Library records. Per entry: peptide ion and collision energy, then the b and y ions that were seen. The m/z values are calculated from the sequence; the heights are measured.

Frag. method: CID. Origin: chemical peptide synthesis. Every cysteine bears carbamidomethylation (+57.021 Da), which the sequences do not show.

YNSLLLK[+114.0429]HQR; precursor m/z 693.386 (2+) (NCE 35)
#1 m_z:278.114, abundance:0.03, label:b2+
#2 m_z:303.178, abundance:0.07, label:y2+
#3 m_z:365.146, abundance:0.04, label:b3+
#4 m_z:440.236, abundance:0.18, label:y3+
#5 m_z:454.775, abundance:0.02, label:y6++
#6 m_z:478.230, abundance:0.01, label:b4+
#7 m_z:511.317, abundance:0.05, label:y7++
#8 m_z:554.833, abundance:0.13, label:y8++
#9 m_z:591.314, abundance:0.02, label:b5+
#10 m_z:611.854, abundance:0.07, label:y9++
#11 m_z:682.374, abundance:0.14, label:y4+
#12 m_z:704.398, abundance:0.05, label:b6+
#13 m_z:795.458, abundance:0.20, label:y5+
#14 m_z:908.542, abundance:0.15, label:y6+
#15 m_z:946.536, abundance:1.00, label:b7+
#16 m_z:1021.627, abundance:0.02, label:y7+
#17 m_z:1083.595, abundance:0.08, label:b8+
#18 m_z:1108.659, abundance:0.03, label:y8+
#19 m_z:1211.653, abundance:0.04, label:b9+
#20 m_z:1222.702, abundance:0.02, label:y9+

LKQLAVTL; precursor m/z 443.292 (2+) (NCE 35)
#1 m_z:132.102, abundance:0.06, label:y1+
#2 m_z:233.150, abundance:0.86, label:y2+
#3 m_z:242.186, abundance:0.09, label:b2+
#4 m_z:332.218, abundance:0.18, label:y3+
#5 m_z:370.245, abundance:0.05, label:b3+
#6 m_z:377.745, abundance:0.59, label:b7++
#7 m_z:386.750, abundance:0.16, label:y7++
#8 m_z:403.255, abundance:0.37, label:y4+
#9 m_z:483.329, abundance:0.54, label:b4+
#10 m_z:516.339, abundance:0.04, label:y5+
#11 m_z:554.366, abundance:0.31, label:b5+
#12 m_z:644.398, abundance:0.14, label:y6+
#13 m_z:653.434, abundance:1.00, label:b6+
#14 m_z:754.482, abundance:0.29, label:b7+
#15 m_z:772.493, abundance:0.03, label:y7+

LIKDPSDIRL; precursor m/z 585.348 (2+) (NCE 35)
#1 m_z:227.175, abundance:0.05, label:b2+
#2 m_z:288.203, abundance:0.03, label:y2+
#3 m_z:355.270, abundance:0.10, label:b3+
#4 m_z:385.208, abundance:0.10, label:b7++
#5 m_z:401.287, abundance:0.65, label:y3+
#6 m_z:408.217, abundance:0.06, label:y7++
#7 m_z:441.750, abundance:0.03, label:b8++
#8 m_z:470.297, abundance:0.45, label:b4+
#9 m_z:472.264, abundance:0.94, label:y8++
#10 m_z:516.314, abundance:0.03, label:y4+
#11 m_z:519.801, abundance:0.50, label:b9++
#12 m_z:528.806, abundance:0.34, label:y9++
#13 m_z:567.350, abundance:1.00, label:b5+
#14 m_z:603.346, abundance:0.03, label:y5+
#15 m_z:700.399, abundance:0.76, label:y6+
#16 m_z:769.409, abundance:0.37, label:b7+
#17 m_z:815.426, abundance:0.34, label:y7+
#18 m_z:882.493, abundance:0.02, label:b8+
#19 m_z:943.521, abundance:0.13, label:y8+

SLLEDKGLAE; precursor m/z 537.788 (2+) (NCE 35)
#1 m_z:201.123, abundance:0.36, label:b2+
#2 m_z:219.098, abundance:0.25, label:y2+
#3 m_z:314.207, abundance:0.19, label:b3+
#4 m_z:389.203, abundance:0.04, label:y4+
#5 m_z:428.742, abundance:0.02, label:b8++
#6 m_z:437.729, abundance:0.76, label:y8++
#7 m_z:443.250, abundance:0.14, label:b4+
#8 m_z:464.261, abundance:0.10, label:b9++
#9 m_z:494.271, abundance:0.04, label:y9++
#10 m_z:517.298, abundance:0.05, label:y5+
#11 m_z:558.277, abundance:0.04, label:b5+
#12 m_z:632.325, abundance:0.35, label:y6+
#13 m_z:686.372, abundance:0.04, label:b6+
#14 m_z:743.393, abundance:0.05, label:b7+
#15 m_z:761.368, abundance:0.65, label:y7+
#16 m_z:856.477, abundance:0.54, label:b8+
#17 m_z:874.452, abundance:1.00, label:y8+
#18 m_z:927.515, abundance:0.52, label:b9+

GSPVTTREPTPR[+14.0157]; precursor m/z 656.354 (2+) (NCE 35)
#1 m_z:189.135, abundance:0.02, label:y1+
#2 m_z:242.114, abundance:0.02, label:b3+
#3 m_z:286.187, abundance:0.07, label:y2+
#4 m_z:350.193, abundance:0.02, label:b7++
#5 m_z:387.235, abundance:0.02, label:y3+
#6 m_z:435.743, abundance:0.02, label:y7++
#7 m_z:442.230, abundance:0.02, label:b5+
#8 m_z:484.288, abundance:0.94, label:y4+
#9 m_z:486.267, abundance:0.06, label:y8++
#10 m_z:513.764, abundance:0.03, label:b10++
#11 m_z:535.801, abundance:0.01, label:y9++
#12 m_z:543.277, abundance:0.04, label:b6+
#13 m_z:562.291, abundance:0.05, label:b11++
#14 m_z:584.328, abundance:0.09, label:y10++
#15 m_z:613.330, abundance:0.13, label:y5+
#16 m_z:627.844, abundance:0.03, label:y11++
#17 m_z:699.378, abundance:0.11, label:b7+
#18 m_z:769.432, abundance:0.02, label:y6+
#19 m_z:828.421, abundance:1.00, label:b8+
#20 m_z:870.479, abundance:0.03, label:y7+
#21 m_z:925.474, abundance:0.03, label:b9+
#22 m_z:971.527, abundance:0.01, label:y8+
#23 m_z:1026.521, abundance:0.20, label:b10+
#24 m_z:1070.595, abundance:0.01, label:y9+
#25 m_z:1123.574, abundance:0.06, label:b11+

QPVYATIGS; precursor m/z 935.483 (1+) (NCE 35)
#1 m_z:325.187, abundance:0.02, label:b3+
#2 m_z:377.203, abundance:0.03, label:y4+
#3 m_z:488.250, abundance:0.12, label:b4+
#4 m_z:559.287, abundance:0.19, label:b5+
#5 m_z:611.304, abundance:0.14, label:y6+
#6 m_z:660.335, abundance:0.20, label:b6+
#7 m_z:710.372, abundance:0.15, label:y7+
#8 m_z:773.419, abundance:1.00, label:b7+
#9 m_z:830.441, abundance:0.37, label:b8+

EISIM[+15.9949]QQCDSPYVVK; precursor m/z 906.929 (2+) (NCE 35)
#1 m_z:330.166, abundance:0.03, label:b3+
#2 m_z:345.250, abundance:0.10, label:y3+
#3 m_z:404.216, abundance:0.05, label:y7++
#4 m_z:443.250, abundance:0.02, label:b4+
#5 m_z:508.313, abundance:0.03, label:y4+
#6 m_z:590.285, abundance:0.05, label:b5+
#7 m_z:605.366, abundance:0.62, label:y5+
#8 m_z:612.290, abundance:0.02, label:y10++
#9 m_z:685.808, abundance:0.70, label:y11++
#10 m_z:692.398, abundance:0.39, label:y6+
#11 m_z:718.344, abundance:0.05, label:b6+
#12 m_z:742.350, abundance:0.28, label:y12++
#13 m_z:785.866, abundance:1.00, label:y13++
#14 m_z:807.425, abundance:0.25, label:y7+
#15 m_z:842.408, abundance:0.06, label:y14++
#16 m_z:846.403, abundance:0.09, label:b7+
#17 m_z:967.455, abundance:0.62, label:y8+
#18 m_z:1006.433, abundance:0.03, label:b8+
#19 m_z:1095.514, abundance:0.42, label:y9+
#20 m_z:1121.460, abundance:0.12, label:b9+
#21 m_z:1208.492, abundance:0.16, label:b10+
#22 m_z:1223.573, abundance:0.50, label:y10+
#23 m_z:1370.608, abundance:0.48, label:y11+
#24 m_z:1468.608, abundance:0.09, label:b12+
#25 m_z:1483.692, abundance:0.03, label:y12+
#26 m_z:1567.677, abundance:0.16, label:b13+
#27 m_z:1570.724, abundance:0.06, label:y13+
#28 m_z:1666.745, abundance:0.14, label:b14+

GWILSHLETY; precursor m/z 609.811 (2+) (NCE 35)
#1 m_z:182.081, abundance:0.17, label:y1+
#2 m_z:244.108, abundance:0.16, label:b2+
#3 m_z:283.129, abundance:0.58, label:y2+
#4 m_z:357.192, abundance:0.17, label:b3+
#5 m_z:412.171, abundance:0.02, label:y3+
#6 m_z:468.751, abundance:0.03, label:b8++
#7 m_z:470.276, abundance:0.06, label:b4+
#8 m_z:488.261, abundance:0.03, label:y8++
#9 m_z:519.274, abundance:0.44, label:b9++
#10 m_z:525.255, abundance:0.02, label:y4+
#11 m_z:557.308, abundance:0.02, label:b5+
#12 m_z:581.301, abundance:0.05, label:y9++
#13 m_z:662.314, abundance:0.03, label:y5+
#14 m_z:694.367, abundance:0.05, label:b6+
#15 m_z:749.346, abundance:0.18, label:y6+
#16 m_z:807.451, abundance:0.09, label:b7+
#17 m_z:862.430, abundance:0.21, label:y7+
#18 m_z:936.494, abundance:1.00, label:b8+
#19 m_z:975.515, abundance:0.14, label:y8+
#20 m_z:1037.542, abundance:0.73, label:b9+

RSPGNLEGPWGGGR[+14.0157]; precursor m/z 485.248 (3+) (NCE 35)
#1 m_z:189.135, abundance:0.03, label:y1+
#2 m_z:199.611, abundance:0.03, label:b4++
#3 m_z:244.140, abundance:0.05, label:b2+
#4 m_z:246.156, abundance:0.05, label:y2+
#5 m_z:256.632, abundance:0.01, label:b5++
#6 m_z:273.643, abundance:0.02, label:y5++
#7 m_z:303.178, abundance:0.15, label:y3+
#8 m_z:313.174, abundance:0.22, label:b6++
#9 m_z:322.169, abundance:0.82, label:y6++
#10 m_z:341.193, abundance:0.04, label:b3+
#11 m_z:350.680, abundance:1.00, label:y7++
#12 m_z:360.199, abundance:0.40, label:y4+
#13 m_z:377.696, abundance:0.51, label:b7++
#14 m_z:398.215, abundance:0.34, label:b4+
#15 m_z:406.206, abundance:0.37, label:b8++
#16 m_z:415.201, abundance:0.15, label:y8++
#17 m_z:454.733, abundance:0.10, label:b9++
#18 m_z:471.743, abundance:0.10, label:y9++
#19 m_z:512.258, abundance:0.17, label:b5+
#20 m_z:528.765, abundance:0.02, label:y10++
#21 m_z:546.278, abundance:0.14, label:y5+
#22 m_z:547.773, abundance:0.32, label:b10++
#23 m_z:557.275, abundance:0.03, label:y11++
#24 m_z:576.283, abundance:0.24, label:b11++
#25 m_z:604.794, abundance:0.10, label:b12++
#26 m_z:605.802, abundance:0.08, label:y12++
#27 m_z:625.342, abundance:0.20, label:b6+
#28 m_z:633.305, abundance:0.02, label:b13++
#29 m_z:643.331, abundance:0.36, label:y6+
#30 m_z:649.318, abundance:0.05, label:y13++
#31 m_z:700.353, abundance:0.49, label:y7+
#32 m_z:754.384, abundance:0.41, label:b7+
#33 m_z:811.406, abundance:0.31, label:b8+
#34 m_z:829.395, abundance:0.08, label:y8+